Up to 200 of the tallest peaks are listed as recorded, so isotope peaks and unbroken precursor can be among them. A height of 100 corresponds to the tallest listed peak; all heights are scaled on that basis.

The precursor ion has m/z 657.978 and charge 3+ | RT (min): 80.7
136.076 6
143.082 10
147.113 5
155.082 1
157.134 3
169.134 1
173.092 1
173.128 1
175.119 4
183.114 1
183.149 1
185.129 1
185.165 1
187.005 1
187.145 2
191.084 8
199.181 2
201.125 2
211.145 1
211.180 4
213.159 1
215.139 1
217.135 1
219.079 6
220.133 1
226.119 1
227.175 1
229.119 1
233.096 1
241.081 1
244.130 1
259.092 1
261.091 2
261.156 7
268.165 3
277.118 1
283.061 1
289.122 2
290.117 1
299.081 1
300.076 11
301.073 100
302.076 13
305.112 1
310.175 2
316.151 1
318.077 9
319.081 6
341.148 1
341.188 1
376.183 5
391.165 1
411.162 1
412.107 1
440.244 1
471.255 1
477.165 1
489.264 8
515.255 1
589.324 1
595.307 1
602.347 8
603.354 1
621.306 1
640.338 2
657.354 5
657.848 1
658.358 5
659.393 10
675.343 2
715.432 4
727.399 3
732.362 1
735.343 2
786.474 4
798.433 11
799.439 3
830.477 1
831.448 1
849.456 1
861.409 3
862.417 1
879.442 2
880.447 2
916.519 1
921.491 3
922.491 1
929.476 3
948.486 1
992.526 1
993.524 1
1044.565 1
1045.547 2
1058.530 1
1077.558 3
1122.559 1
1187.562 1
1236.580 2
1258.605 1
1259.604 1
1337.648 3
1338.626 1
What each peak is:
147.113 y1+ +K
310.175 y2+ +Y
595.307 y5+ +DVA
732.362 y6+ +H
879.442 y7+ +F
992.526 y8+ +I
1236.580 y10+ +DE
1337.648 y11+ +T
219.079 b2+ +SM
290.117 b3+ +A
391.165 b4+ +T
861.409 y7-H2O+
191.084 a2+
136.076 Imm-Y
862.417 y7-H2O+ isotope
880.447 y7+ isotope
Interpretation: SMATIMTDEIFHDVAYK
Certainty: 90%
Other possibilities: none
Calculated monoisotopic mass: 1970.9118 Da
Share of listed intensity explained: 12%
Cleavages seen: 11 of 16
Order taken from the database: S1-M2, I5-M6, D8-E9, D13-A15
Further peaks fit a co-eluting peptide: KIEDLGAAMEEALILDNK, 3+, precursor 658.35. Ions: y2+ 261.156, y3+ 376.183, y4+ 489.264, y5+ 602.347, y6+ 715.432, b7+ 727.399, y7+ 786.474, b8+ 798.433, b9+ 929.476, b11+ 1187.562

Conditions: The study's record names Homo sapiens and Mus musculus. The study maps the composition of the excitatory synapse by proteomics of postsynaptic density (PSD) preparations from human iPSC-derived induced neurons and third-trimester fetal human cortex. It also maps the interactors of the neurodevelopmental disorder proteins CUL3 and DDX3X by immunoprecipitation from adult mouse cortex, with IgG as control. Conditions of this sample: strain: hiPSC-derived induced neurons; material: induced neurons; time: 3 weeks; extract: postsynaptic density fraction. Digestion was done with trypsin. Mass spectrometer: Q Exactive. Fragmentation method: HCD.